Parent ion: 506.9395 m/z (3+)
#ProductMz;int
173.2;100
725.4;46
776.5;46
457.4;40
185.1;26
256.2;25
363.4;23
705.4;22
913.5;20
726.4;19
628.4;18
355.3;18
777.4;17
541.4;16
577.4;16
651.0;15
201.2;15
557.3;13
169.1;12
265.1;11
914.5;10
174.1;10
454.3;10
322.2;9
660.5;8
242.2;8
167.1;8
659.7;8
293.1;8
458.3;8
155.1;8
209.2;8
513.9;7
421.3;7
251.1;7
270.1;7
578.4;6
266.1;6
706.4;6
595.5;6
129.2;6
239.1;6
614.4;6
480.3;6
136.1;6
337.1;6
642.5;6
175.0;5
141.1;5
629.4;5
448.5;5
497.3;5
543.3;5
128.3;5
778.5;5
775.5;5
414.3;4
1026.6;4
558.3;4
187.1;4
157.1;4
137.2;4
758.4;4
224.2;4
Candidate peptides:
#1 TVEYLHAQGVVHR[+10.0083], probability 0.99
PTMs: a heavy SILAC label on R13
Formula: C61[13C]6H105N17[15N]4O19
Matched intensity: 59%
Protein match: Ribosomal protein S6 kinase alpha-3 (RPS6KA3, P51812)
Position in protein: 526-538
Protein's organism: Homo sapiens
Precursor neutral mass: 1517.797 Da
Labelled peaks:
* 173.2 = a_2
* 725.4 = b_6-H2O
* 776.5 = y_7
* 457.4 = y_8²⁺
* 185.1 = y_1
* 363.4 = b_6-H2O²⁺
* 705.4 = y_6
* 913.5 = y_8
* 726.4 = b_6-H2O isotope
* 777.4 = y_7 isotope
* 577.4 = y_5
* 651.0 = y_11-H2O²⁺
* 201.2 = b_2
* 914.5 = y_8 isotope
* 322.2 = y_2
* 167.1 = y_1-H2O
* 513.9 = y_9²⁺
* 421.3 = y_3
* 706.4 = y_6 isotope
* 595.5 = y_10²⁺
* 136.1 = imm. Y
* 1026.6 = y_9

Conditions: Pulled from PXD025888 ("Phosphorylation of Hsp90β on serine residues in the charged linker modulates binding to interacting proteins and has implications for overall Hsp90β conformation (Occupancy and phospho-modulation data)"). Species sampled: Homo sapiens. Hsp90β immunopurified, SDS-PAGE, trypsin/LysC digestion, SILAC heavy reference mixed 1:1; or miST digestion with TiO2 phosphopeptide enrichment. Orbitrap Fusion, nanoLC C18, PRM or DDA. Mass spectrometer: Orbitrap Fusion. Low-resolution MS/MS; allow 0.5 m/z on fragment masses.